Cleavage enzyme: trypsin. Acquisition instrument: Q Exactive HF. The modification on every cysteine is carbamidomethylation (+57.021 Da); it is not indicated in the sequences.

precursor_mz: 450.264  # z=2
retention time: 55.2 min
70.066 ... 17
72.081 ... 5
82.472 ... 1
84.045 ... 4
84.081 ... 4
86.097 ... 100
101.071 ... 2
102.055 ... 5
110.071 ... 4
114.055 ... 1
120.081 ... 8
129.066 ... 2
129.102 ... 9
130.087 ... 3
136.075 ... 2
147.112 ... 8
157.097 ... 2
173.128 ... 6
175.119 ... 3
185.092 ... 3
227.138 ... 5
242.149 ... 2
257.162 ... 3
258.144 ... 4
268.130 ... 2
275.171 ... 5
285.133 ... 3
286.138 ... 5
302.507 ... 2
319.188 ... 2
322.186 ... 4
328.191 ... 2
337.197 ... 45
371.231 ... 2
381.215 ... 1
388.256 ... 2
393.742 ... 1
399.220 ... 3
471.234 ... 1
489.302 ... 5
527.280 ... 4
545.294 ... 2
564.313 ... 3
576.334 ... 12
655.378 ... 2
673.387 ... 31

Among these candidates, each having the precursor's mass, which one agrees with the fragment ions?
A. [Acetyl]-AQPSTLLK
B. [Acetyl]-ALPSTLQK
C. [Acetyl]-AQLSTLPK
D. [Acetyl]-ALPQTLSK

Chosen: B ([Acetyl]-ALPSTLQK).

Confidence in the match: 99%
Peak identities: 70.066 (imm P), 84.045 (imm Q-NH3), 84.081 (imm K-NH3), 86.097 (imm L/I), 101.071 (imm Q), 114.055 (b1), 129.102 (y1-H2O), 130.087 (y1-NH3), 147.112 (y1), 157.097 (int PS-CO), 185.092 (int PS), 227.138 (b2), 242.149 (int LQ), 257.162 (y2-H2O), 258.144 (y2-NH3), 268.130 (int PST-H2O), 275.171 (y2), 286.138 (int PST), 328.191 (y6-H2O^2), 337.197 (y6^2), 371.231 (y3-NH3), 388.256 (y3), 393.742 (y7^2), 399.220 (int LPST), 489.302 (y4), 527.280 (int PSTLQ), 576.334 (y5), 655.378 (y6-H2O), 673.387 (y6)